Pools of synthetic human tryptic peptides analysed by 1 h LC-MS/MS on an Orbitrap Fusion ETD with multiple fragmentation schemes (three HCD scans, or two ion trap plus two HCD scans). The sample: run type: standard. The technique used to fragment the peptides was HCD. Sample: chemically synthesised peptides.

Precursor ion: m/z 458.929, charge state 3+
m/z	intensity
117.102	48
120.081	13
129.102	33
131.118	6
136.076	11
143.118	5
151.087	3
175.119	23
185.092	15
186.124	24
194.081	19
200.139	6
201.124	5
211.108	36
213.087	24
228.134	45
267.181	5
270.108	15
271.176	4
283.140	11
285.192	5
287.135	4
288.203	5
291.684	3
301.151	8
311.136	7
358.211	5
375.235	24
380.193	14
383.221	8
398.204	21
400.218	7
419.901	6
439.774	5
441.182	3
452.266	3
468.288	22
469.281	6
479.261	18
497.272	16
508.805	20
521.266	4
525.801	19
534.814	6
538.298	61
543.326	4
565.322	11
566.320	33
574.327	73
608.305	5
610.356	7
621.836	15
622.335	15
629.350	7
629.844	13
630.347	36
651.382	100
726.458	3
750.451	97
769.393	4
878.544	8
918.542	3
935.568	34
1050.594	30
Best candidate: VQPDGKVLYSLR
Match confidence: high, 99%
Modifications: none | Formula: C62H103N17O18 | Share of listed intensity explained: 70% | Backbone bonds with an ion: 10 of 11 | Precursor neutral mass: 1373.765 Da | Order taken from the database: V1-Q2
Peak assignments:
y5: 651.382
y6: 750.451
y10 2+: 574.327
y4: 538.298
b2: 228.134
b2-NH3: 211.108
y8: 935.568
y9: 1050.594
y3: 375.235
internal-PD: 213.087
internal-GK: 186.124
y1: 175.119
y8 2+: 468.288
internal-PDGK: 398.204
y9 2+: 525.801
internal-PDGKV: 497.272
internal-PD-CO: 185.092
internal-PDG: 270.108
y11-NH3 2+: 629.844
y10-H2O 2+: 565.322
Imm-Y: 136.076
internal-DGK: 301.151
y7: 878.544
y10 3+: 383.221
internal-PDGKVL: 610.356
y11-H2O 2+: 629.350
internal-DGKV: 400.218
a2: 200.139
internal-SL: 201.124
internal-GKV: 285.192
y2: 288.203
y7 2+: 439.774
y3-NH3: 358.211
b6-NH3: 608.305
y4-NH3: 521.266
y2-NH3: 271.176
y8-NH3: 918.542